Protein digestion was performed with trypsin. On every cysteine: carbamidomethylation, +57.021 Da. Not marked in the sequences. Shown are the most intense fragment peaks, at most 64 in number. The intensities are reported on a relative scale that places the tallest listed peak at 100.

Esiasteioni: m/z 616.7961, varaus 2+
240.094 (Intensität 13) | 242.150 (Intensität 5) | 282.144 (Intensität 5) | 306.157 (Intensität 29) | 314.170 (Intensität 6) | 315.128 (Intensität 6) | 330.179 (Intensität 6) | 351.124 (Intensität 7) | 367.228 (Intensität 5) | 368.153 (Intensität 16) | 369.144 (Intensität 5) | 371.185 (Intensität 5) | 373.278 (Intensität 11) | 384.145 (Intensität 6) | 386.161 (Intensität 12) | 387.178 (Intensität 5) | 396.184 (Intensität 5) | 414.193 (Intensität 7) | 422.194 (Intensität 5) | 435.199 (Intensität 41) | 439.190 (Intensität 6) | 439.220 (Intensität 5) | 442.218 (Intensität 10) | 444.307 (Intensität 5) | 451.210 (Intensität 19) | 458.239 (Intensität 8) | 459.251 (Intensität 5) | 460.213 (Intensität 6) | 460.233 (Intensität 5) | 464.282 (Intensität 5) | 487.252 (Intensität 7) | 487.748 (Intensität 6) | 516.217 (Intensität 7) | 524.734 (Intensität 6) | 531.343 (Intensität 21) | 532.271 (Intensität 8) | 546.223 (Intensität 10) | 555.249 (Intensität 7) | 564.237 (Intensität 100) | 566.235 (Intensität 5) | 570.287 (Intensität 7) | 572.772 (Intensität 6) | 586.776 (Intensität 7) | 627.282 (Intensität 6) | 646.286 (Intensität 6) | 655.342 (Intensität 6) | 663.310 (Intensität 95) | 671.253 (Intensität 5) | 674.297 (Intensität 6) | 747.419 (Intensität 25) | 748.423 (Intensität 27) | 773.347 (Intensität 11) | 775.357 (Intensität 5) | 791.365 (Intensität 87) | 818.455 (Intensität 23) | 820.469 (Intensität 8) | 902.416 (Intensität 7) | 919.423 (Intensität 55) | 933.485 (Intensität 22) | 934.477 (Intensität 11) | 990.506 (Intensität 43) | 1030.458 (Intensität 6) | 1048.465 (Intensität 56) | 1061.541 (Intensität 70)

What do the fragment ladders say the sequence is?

The precursor at m/z 616.7961 with charge 2+ has a neutral mass of 1231.578 Da.

Reading the y ions from the C-terminus, with water plus a proton (19.018) as the start:
y2 306.157: +287.139 = tentatively M + R, or T + W, order unknown
y3 435.199: +129.042 = E
y4 564.237: +129.038 = E
y5 663.310: +99.073 = V
y6 791.365: +128.055 = Q
y7 919.423: +128.058 = Q
y8 1048.465: +129.042 = E
Difference between MH+ and the last y ion: 184.12 = tentatively A + L/I, order unknown

b series (read from the N-terminus; start 1.007, a proton):
b? 314.170: +313.163 = unidentified residues
b? 442.218: +128.048 = Q
b? 570.287: +128.069 = Q

The steps fix <184.12>EQQVEE<287.139>, where a mass stands for residues that they leave open.

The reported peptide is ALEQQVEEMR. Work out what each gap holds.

184.12 Da is AL, whose residues add up to 184.121.
287.139 Da is MR, whose residues add up to 287.142.
Calculated mass 1231.587 Da; observed 1231.578 Da.

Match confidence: 99%
Peak annotations:
mz,ion
306.157,y2
435.199,y3
564.237,y4
663.310,y5
791.365,y6
396.184,y6++
919.423,y7
460.213,y7++
1048.465,y8
524.734,y8++
314.170,b3
442.218,b4
570.287,b5
546.223,y4-H2O
646.286,y5-NH3
773.347,y6-H2O
387.178,y6-H2O++
902.416,y7-NH3
451.210,y7-H2O++
1030.458,y8-H2O
516.217,y8-NH3++
572.772,y9-NH3++
368.153,int EQQ-H2O
386.161,int EQQ
Probably mixed in: AVAGDASESALLK (2+), giving b3 242.150, y3 373.278, b5 414.193, y5 531.343, y7 747.419, y8 818.455, y9 933.485, y10 990.506, y11 1061.541